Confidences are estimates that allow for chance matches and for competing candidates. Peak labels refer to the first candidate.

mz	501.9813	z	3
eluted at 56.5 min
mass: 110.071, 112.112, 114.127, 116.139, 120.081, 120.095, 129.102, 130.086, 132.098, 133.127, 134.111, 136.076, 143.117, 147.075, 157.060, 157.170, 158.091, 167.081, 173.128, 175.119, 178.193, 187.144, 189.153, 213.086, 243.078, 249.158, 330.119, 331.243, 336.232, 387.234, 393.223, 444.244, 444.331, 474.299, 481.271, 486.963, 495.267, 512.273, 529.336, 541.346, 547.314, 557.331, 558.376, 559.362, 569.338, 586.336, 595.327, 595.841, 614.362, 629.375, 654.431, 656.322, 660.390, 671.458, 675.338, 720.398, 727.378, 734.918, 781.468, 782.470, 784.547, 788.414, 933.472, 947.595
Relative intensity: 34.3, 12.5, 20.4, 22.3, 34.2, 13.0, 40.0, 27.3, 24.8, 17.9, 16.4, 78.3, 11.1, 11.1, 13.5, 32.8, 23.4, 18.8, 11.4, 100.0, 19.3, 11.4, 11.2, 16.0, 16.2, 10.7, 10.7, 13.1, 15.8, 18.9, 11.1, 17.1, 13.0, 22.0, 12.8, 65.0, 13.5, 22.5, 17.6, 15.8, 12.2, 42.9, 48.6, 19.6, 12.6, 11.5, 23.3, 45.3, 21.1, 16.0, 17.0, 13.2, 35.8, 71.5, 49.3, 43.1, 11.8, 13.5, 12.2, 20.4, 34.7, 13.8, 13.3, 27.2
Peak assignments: 136.076 Imm-Y; 157.170 a(1); 158.091 y(1)-NH3; 175.119 y(1); 331.243 y(2); 336.232 y(5)++; 444.244 b(4); 444.331 y(3); 474.299 y(7)++; 529.336 a(5); 541.346 y(4)-NH3; 557.331 b(5); 558.376 y(4); 559.362 y(9)++; 654.431 y(5)-NH3; 660.390 y(11)++; 671.458 y(5); 720.398 b(6); 784.547 y(6); 947.595 y(7)
Assignment: (+28.03)-K(+28.03)SDGIYIINLK(+28.03)R (0.90)
Backbone bonds with an ion: 10 of 11
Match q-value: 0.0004
From protein: Small ribosomal subunit protein uS2 (Rpsa, P14206)
Precursor neutral mass: 1502.922 Da
Order not fixed by the main ion series: S2-D3

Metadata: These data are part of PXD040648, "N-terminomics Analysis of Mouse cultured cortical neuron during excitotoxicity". The sample originates from Mus musculus. The study asks which neuronal proteins are proteolytically processed during glutamate-induced excitotoxicity, using N-terminomics (TAILS) on cultured mouse cortical neurons. Untreated neurons and neurons treated with 100 µM glutamate, with or without 20 µM calpeptin, for 30 or 240 min were differentially dimethyl-labelled and combined 1:1, in three biological replicates. These runs appear to be fractions of a calpeptin plus glutamate, 240 min, replicate 3 mix. Experimental condition: strain: C57BL/6; material: primary cortical neurons (embryonic, 7 days in vitro); medium: neurobasal medium with B27; extract: N-terminal peptide enrichment (TAILS); fraction: fraction 2. The protease used was trypsin. Mass spectrometer LTQ Orbitrap, fragmentation HCD.